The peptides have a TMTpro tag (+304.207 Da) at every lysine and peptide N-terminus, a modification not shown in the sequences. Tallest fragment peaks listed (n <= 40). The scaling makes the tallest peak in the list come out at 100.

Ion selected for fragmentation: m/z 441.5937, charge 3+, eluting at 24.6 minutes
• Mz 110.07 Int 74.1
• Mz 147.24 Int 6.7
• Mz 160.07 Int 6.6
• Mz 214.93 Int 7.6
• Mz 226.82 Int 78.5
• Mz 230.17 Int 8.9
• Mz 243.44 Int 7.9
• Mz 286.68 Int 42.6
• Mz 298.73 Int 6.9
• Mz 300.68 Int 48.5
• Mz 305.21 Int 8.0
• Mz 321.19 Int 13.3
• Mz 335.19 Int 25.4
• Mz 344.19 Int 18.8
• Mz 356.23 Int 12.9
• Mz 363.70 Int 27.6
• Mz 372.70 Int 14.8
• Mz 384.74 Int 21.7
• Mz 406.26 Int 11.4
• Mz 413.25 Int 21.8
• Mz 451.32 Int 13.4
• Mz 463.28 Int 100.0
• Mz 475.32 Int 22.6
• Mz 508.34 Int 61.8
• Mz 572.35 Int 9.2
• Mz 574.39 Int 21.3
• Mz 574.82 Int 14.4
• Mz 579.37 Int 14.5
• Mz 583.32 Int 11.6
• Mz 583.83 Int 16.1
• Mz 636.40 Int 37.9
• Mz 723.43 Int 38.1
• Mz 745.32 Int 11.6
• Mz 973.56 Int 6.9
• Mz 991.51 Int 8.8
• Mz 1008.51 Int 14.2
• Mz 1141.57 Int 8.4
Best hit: TGHSGAGK (0.99)
Formula: C44[13C]14H97N13[15N]4O17
Monoisotopic mass: 1321.7599 Da
Mass error: -0.5 ppm
Share of listed intensity explained: 58%
Neutral mass: 1321.759 Da
Peptide ends: one end was not made by the enzyme
Order not shown by the fragments: none
Assignments:
110.07	immonium H
300.68	b3++
305.21	tag ion
335.19	b4-H2O++
344.19	b4++
363.70	b5-H2O++
372.70	b5++
406.26	b1
451.32	y1
463.28	b2
508.34	y2
572.35	a3
579.37	y3
636.40	y4
723.43	y5

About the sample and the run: Digestion was done with trypsin. Data acquired on Orbitrap Fusion Lumos.